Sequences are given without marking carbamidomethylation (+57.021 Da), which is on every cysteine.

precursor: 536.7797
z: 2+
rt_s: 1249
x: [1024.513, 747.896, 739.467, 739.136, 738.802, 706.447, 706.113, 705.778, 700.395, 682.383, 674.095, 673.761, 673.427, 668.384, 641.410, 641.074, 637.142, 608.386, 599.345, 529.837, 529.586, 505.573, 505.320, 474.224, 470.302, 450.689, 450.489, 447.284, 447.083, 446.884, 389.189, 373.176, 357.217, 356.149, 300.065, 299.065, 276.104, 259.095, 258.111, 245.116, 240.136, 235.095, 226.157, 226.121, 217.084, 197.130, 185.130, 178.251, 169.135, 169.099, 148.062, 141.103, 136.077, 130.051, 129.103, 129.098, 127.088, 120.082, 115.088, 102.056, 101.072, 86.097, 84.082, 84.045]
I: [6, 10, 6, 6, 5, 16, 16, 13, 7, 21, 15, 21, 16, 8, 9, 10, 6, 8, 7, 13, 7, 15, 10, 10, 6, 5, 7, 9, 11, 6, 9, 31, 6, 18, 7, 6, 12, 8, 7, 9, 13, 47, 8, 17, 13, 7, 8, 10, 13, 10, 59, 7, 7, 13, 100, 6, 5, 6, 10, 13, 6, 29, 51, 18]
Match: EKVLETPQE
Match confidence: 95%
Modified residues: none | Molecular formula: C46H77N11O18 | Calculated mass: 1071.5448 Da | Precursor mass error: +0.0 ppm | From protein: RNA cytidine acetyltransferase (NAT10, Q9H0A0) | Position in protein: 661-669 | Species: Homo sapiens | Order not fixed by the main ion series: E1-V3, P7-Q8
Fragment ions: y1 at 148.062; y3 at 373.176; y4 at 474.224; b3 at 357.217; b4 at 470.302; b5 at 599.345; b6 at 700.395; y1-18 at 130.051; y2-18 at 258.111; y2-17 at 259.095; y3-17 at 356.149; b2-18 at 240.136; b6-18 at 682.383; a1 at 102.056; imm. E-18 at 84.045; imm. K-17 at 84.082; imm. L/I at 86.097; imm. Q at 101.072

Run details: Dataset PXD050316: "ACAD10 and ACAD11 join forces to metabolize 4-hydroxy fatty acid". Taxonomy: Homo sapiens. Experimental condition: material: cell lysate affinity pull-down; extract: anti-HA pull-down. Proteolysis: Glu-C. Fragmentation: HCD; instrument: Orbitrap Fusion Lumos.